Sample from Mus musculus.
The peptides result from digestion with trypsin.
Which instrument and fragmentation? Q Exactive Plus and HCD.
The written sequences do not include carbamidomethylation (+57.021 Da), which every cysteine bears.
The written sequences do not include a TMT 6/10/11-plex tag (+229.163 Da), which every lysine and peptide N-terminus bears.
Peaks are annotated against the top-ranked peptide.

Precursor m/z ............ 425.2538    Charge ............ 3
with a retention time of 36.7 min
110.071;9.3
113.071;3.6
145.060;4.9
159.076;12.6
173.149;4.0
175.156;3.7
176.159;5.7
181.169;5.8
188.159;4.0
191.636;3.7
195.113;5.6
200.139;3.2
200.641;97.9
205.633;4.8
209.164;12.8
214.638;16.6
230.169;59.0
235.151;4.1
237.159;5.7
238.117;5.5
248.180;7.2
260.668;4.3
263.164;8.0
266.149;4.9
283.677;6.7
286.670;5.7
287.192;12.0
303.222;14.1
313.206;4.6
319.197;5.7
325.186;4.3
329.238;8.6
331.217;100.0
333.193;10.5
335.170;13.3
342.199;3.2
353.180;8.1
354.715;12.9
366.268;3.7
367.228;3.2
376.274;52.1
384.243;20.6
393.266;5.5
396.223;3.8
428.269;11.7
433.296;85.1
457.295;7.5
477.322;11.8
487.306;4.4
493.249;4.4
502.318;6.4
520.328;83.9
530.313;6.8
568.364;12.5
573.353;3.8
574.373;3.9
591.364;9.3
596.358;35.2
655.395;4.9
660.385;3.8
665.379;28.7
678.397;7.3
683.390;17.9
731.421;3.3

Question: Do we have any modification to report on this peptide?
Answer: None.

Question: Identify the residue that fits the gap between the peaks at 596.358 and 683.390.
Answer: The spacing of 87.032 matches serine (S), whose residue mass is 87.032.

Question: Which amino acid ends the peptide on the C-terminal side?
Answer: K (lysine).

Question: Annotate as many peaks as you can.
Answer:
internal SG: 145.060
internal AS: 159.076
internal PP: 195.113
tag ion: 230.169
y3^2: 260.668
internal PPA: 266.149
a1: 303.222
b1: 331.217
internal PPAS: 353.180
y1: 376.274
b2: 428.269
y2: 433.296
y3-18: 502.318
y3: 520.328
a4: 568.364
y4-18: 573.353
y4: 591.364
b4: 596.358
a5: 655.395
y5-18: 660.385
b5-18: 665.379
y5: 678.397
b5: 683.390
y6-18: 731.421

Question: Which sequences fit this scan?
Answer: TPPASASGK
Assignment confidence: very strong, 99%

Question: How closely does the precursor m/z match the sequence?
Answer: The computed m/z is 425.2554; the error is therefore -3.7 ppm.